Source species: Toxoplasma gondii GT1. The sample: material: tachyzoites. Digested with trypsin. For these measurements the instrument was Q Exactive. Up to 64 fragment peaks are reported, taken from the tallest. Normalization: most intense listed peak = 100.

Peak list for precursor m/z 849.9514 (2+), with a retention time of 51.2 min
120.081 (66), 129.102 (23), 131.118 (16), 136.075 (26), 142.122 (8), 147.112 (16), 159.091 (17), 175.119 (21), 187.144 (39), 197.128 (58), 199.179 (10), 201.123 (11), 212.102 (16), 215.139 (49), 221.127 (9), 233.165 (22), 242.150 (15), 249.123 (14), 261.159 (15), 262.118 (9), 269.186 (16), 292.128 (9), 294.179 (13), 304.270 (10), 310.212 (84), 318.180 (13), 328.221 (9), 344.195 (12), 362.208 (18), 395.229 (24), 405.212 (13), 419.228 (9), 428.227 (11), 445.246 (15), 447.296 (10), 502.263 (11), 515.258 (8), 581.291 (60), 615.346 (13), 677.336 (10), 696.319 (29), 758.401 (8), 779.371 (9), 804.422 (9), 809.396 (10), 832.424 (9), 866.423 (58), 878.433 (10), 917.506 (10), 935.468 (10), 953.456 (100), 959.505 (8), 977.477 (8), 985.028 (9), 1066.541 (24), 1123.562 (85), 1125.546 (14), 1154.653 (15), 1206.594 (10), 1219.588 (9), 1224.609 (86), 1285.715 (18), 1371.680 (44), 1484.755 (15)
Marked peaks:
m/z 147.112: y1
m/z 294.179: y2
m/z 395.229: y3
m/z 581.291: y5
m/z 696.319: y6
m/z 809.396: y7
m/z 866.423: y8
m/z 953.456: y9
m/z 1066.541: y10
m/z 1123.562: y11
m/z 1224.609: y12
m/z 1371.680: y13
m/z 1484.755: y14
m/z 215.139: b2
m/z 328.221: b3
m/z 129.102: y1-18
m/z 1206.594: y12-18
m/z 677.336: y13-18^2
m/z 197.128: b2-18
m/z 310.212: b3-18
m/z 615.346: b6-18
m/z 187.144: a2
m/z 201.123: int. LS
m/z 221.127: int. FT-28
m/z 233.165: int. LF-28
m/z 249.123: int. FT
m/z 261.159: int. LF
m/z 344.195: int. TLF-18
m/z 362.208: int. TLF
m/z 419.228: int. LFTG
m/z 120.081: Imm-F
Candidates, best first: {"ITLFTGLSGLDGETFK": "99%"}
Mods: none; Calculated mass: 1697.8876 Da; Precursor error: +0.4 ppm; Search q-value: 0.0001; Protein match: Arginine decarboxylase (TGGT1_280700, S7UTQ6); Species: Toxoplasma gondii; Precursor neutral mass: 1697.888 Da